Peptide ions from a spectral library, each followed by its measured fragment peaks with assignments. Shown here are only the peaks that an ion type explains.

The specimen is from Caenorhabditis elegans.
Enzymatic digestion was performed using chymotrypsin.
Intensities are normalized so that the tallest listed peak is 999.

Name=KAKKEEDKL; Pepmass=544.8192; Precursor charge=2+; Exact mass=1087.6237
|m/e|Height|ion|
|---|---|---|
|132.102|48|y1|
|182.129|40|b2-18|
|200.139|243|b2|
|243.170|81|y2-17|
|244.129|184|int DK|
|257.197|92|int KK|
|260.197|279|y2|
|311.208|40|b3-17|
|328.234|129|b3|
|373.172|40|int EDK|
|375.224|120|y3|
|406.712|74|b7-17^2+|
|438.318|40|b4-18|
|456.330|90|b4|
|457.277|81|int AKKE|
|470.267|111|b8-18^2+|
|486.255|43|y4-18|
|502.215|146|int KEED|
|504.268|44|y4|
|515.283|45|int KKEE|
|535.815|200|precursor-18^2+|
|567.362|82|b5-18|
|585.372|52|b5|
|615.300|73|y5-18|
|633.309|174|y5|
|714.415|189|b6|
|743.392|42|y6-18|
|761.405|283|y6|
|811.432|132|b7-18|
|829.443|999|b7|
|871.485|43|y7-18|
|889.499|402|y7|
|940.513|360|b8-17|
|942.526|58|y8-18|
|957.537|847|b8|
|960.538|396|y8|
Confidence: 0.99

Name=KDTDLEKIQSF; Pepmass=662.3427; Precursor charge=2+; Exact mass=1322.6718
|m/e|Height|ion|
|---|---|---|
|120.081|415|imm. F|
|166.086|809|y1|
|226.119|586|b2-18|
|244.129|999|b2|
|253.119|373|y2|
|332.109|239|int DTD|
|345.176|199|b3|
|363.166|526|y3-18|
|371.230|217|int LEK|
|460.205|309|b4|
|545.293|245|a5|
|573.289|351|b5|
|622.356|251|y5|
|684.321|203|b6-18|
|702.332|904|b6|
|830.427|433|b7|
|864.485|221|y7|
|925.497|603|b8-18|
|1195.592|219|y10|
Confidence: 0.99

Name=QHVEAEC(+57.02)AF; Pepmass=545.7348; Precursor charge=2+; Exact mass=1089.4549
|m/e|Height|ion|
|---|---|---|
|110.071|111|imm. H|
|120.081|709|imm. F|
|133.043|286|imm. C(cam)|
|166.086|999|y1|
|237.124|224|y2|
|248.114|213|b2-18|
|266.125|222|b2|
|283.140|59|b5^2+|
|300.156|160|int VEA|
|347.184|70|b3-18|
|348.167|186|b3-17|
|365.194|282|b3|
|476.226|179|b4-18|
|494.238|172|b4|
|565.274|310|b5|
|666.324|64|a6|
|676.306|230|b6-18|
|694.317|410|b6|
|836.336|62|b7-18|
|854.347|189|b7|
|925.387|58|b8|
Confidence: 0.99

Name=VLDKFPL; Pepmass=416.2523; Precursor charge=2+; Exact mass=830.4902
|m/e|Height|ion|
|---|---|---|
|120.081|124|imm. F|
|185.165|604|a2|
|213.160|71|b2|
|229.155|999|y2|
|328.187|16|b3|
|357.214|97|int LDK|
|376.224|223|y3|
|391.198|501|int DKF|
|456.283|16|b4|
|504.282|535|int LDKF|
|504.315|26|y4|
|585.341|31|b5-18|
|601.336|23|y5-18|
|603.351|65|b5|
|619.347|32|y5|
|732.434|15|y6|
Confidence: 0.99